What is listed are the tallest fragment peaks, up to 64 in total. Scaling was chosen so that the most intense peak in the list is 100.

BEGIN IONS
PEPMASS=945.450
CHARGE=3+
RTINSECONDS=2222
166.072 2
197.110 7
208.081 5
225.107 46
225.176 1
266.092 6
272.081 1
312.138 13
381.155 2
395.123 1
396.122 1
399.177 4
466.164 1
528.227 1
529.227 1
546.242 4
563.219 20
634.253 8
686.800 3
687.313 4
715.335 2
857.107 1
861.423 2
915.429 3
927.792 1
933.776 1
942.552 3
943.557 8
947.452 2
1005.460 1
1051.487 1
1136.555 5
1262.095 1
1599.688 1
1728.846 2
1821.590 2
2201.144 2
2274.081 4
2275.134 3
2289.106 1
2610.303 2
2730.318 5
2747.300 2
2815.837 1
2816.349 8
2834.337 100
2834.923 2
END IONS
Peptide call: SHSSFSC[+57.0215]LVTHEGSTVEKKVAPAEC[+57.0215]S
Chance of being right: 0.99
Mods: carbamidomethylation on C7 and carbamidomethylation on C25
Theoretical neutral mass: 2833.3011 Da
Matched intensity: 84%
Neutral mass: 2833.328 Da
Annotation:
197.110	a2
225.107	b2
266.092	y2
312.138	b3
381.155	b4-H2O
395.123	y3
399.177	b4
466.164	y4
528.227	b5-H2O
546.242	b5
563.219	y5
634.253	y6
686.800	b12 2+
687.313	b12 2+ M+1
715.335	b13 2+
861.423	y8
915.429	y17 2+
1005.460	b9
1051.487	b19 2+
1136.555	b21 2+
1262.095	y23 2+
1599.688	b15-H2O
1728.846	y16
2201.144	b20
2289.106	y21
2610.303	y24
2730.318	y25-NH3
2747.300	y25
2834.337	parent

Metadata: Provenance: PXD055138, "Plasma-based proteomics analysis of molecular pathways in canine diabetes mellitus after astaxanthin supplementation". Sample source (organism): Canis lupus familiaris. Label-free plasma proteomics examined how diabetes mellitus alters the canine plasma proteome and whether 90 days of daily oral astaxanthin supplementation, given alongside standard treatment, shifts it. Diabetic dogs were sampled before (day 0) and after (day 90) supplementation, and clinically healthy dogs were sampled once as controls. Plasma samples were pooled within each group before analysis. Digestion of the proteins employed trypsin.